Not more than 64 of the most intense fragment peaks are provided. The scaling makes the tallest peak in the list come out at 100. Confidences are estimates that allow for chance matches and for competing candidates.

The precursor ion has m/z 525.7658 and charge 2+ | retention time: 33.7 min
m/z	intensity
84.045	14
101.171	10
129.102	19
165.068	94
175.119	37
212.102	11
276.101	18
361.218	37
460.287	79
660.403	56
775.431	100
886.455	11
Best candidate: M[+15.9949]QDTVVSVR
Posterior probability: 99%
Mods: oxidation on M1 | Chemical formula: C42H75N13O16S | Precursor error: -0.5 ppm | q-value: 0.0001 | Neutral mass: 1049.517 Da
Assignments: 175.12 -> y1 | 361.22 -> y3 | 460.29 -> y4 | 660.40 -> y6 | 775.43 -> y7 | 276.10 -> b2 | 886.46 -> y8-NH3 | 212.10 -> b2-CH4SO | 84.05 -> imm. Q-NH3

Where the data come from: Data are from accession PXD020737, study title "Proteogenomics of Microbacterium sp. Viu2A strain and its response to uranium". The analysed material came from Microbacterium sp. Sample conditions: strain: Viu2A. Enzyme: trypsin. The instrument in this experiment was Q Exactive HF.